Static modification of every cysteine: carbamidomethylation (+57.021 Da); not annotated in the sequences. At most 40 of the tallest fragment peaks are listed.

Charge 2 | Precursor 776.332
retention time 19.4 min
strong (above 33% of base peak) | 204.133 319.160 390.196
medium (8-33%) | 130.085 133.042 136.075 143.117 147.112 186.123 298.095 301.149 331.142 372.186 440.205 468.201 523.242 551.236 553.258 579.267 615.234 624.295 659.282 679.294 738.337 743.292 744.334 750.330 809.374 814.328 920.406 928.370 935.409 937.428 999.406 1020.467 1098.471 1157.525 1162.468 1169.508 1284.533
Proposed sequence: GICHM[+15.9949]QANAYAN[+0.9840]GK
Conf.: very high, 99%
Molecular formula: C63H98N20O22S2
Monoisotopic mass: 1550.6606 Da
Intensity explained: 96%
Bond coverage: 11 of 13
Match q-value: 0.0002
Protein: Multifunctional fusion protein (fabZ, A5FFU1)
Location: 437-450
Species: Flavobacterium johnsoniae
Residues whose order the peaks leave open: G1-C3
Peaks accounted for:
  130.085 y1-NH3
  133.042 imm. C(cam)
  136.075 imm. Y
  143.117 a2
  147.112 y1
  186.123 y2-H2O
  204.133 y2
  298.095 internal-CH
  301.149 y3-H2O
  319.160 y3
  331.142 b3
  372.186 y4-H2O
  390.196 y4
  440.205 a4
  468.201 b4
  551.236 b5-CH4SO
  553.258 y5
  615.234 b5
  624.295 y6
  679.294 b6-CH4SO
  738.337 y7
  743.292 b6
  744.334 prec-CH4SO++
  750.330 b7-CH4SO
  809.374 y8
  814.328 b7
  920.406 y9-NH3
  928.370 b8
  935.409 b9-CH4SO
  937.428 y9
  999.406 b9
  1020.467 y10-CH4SO
  1098.471 b10-CH4SO
  1157.525 y11-CH4SO
  1162.468 b10
  1169.508 b11-CH4SO
  1284.533 b12-CH4SO

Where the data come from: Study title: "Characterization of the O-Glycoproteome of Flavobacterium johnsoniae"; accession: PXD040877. The sample comes from Flavobacterium johnsoniae UW101. Sample conditions: strain: UW101; material: soluble fraction; extract: SDS-PAGE gel bands, trypsin digest. For digestion, trypsin was used. Source instrument: Orbitrap Fusion Lumos.